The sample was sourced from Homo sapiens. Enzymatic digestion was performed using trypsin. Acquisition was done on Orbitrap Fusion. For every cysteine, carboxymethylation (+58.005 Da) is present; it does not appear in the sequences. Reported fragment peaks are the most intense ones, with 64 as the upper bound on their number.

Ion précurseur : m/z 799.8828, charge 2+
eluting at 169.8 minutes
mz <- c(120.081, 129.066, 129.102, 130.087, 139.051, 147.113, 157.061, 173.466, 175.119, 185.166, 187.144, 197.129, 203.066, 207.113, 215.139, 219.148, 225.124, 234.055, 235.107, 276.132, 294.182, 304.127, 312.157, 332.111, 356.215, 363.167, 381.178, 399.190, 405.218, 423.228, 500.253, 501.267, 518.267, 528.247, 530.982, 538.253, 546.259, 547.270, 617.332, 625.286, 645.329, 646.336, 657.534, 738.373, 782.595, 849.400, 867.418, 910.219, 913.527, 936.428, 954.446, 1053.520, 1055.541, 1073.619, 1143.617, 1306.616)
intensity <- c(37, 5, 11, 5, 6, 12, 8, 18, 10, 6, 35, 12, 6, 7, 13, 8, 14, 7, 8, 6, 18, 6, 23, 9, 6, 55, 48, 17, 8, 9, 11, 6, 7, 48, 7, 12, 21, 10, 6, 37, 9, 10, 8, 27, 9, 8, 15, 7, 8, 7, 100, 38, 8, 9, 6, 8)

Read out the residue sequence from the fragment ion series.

The precursor's neutral mass is 1597.751 Da, given m/z 799.8828 and charge 2+.

Start at 19.018 (water plus a proton) and follow the y series from the C-terminus:
y1 147.113: +128.095 = K
y2 294.182: +147.069 = F
y3 423.228: +129.046 = E
y4 538.253: +115.025 = D
y5 625.286: +87.033 = S
y6 738.373: +113.087 = L/I
y7 867.418: +129.045 = E
y8 954.446: +87.028 = S
y9 1053.520: +99.074 = V
Between the last y ion and the whole peptide (MH+): 545.24 = residues left unassigned

Stepping through the b ions from the N-terminus, beginning from a proton (1.007):
b? 225.124: +224.117 = residues left unassigned
b? 312.157: +87.033 = S
b? 399.190: +87.033 = S
b? 546.259: +147.069 = F
b? 645.329: +99.070 = V

These singly charged ions give only part of the sequence: {224.117}SSFVSELSDEFK. Any L could be I.

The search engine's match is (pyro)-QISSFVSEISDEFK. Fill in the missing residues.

224.117: (pyro)-QI, 224.116 by calculation
Whole peptide: calculated 1597.751 Da, measured 1597.751.

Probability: 0.99
Peak labels: 120.081 = Imm-F | 129.102 = y1-18 | 130.087 = y1-17 | 147.113 = y1 | 197.129 = a2 | 203.066 = int. SD | 207.113 = b2-18 | 225.124 = b2 | 235.107 = int. SF | 294.182 = y2 | 312.157 = b3 | 332.111 = int. SDE | 381.178 = b4-18 | 399.190 = b4 | 405.218 = y3-18 | 423.228 = y3 | 518.267 = a5 | 528.247 = b5-18 | 538.253 = y4 | 546.259 = b5 | 617.332 = a6 | 625.286 = y5 | 645.329 = b6 | 738.373 = y6 | 849.400 = y7-18 | 867.418 = y7 | 936.428 = y8-18 | 954.446 = y8 | 1053.520 = y9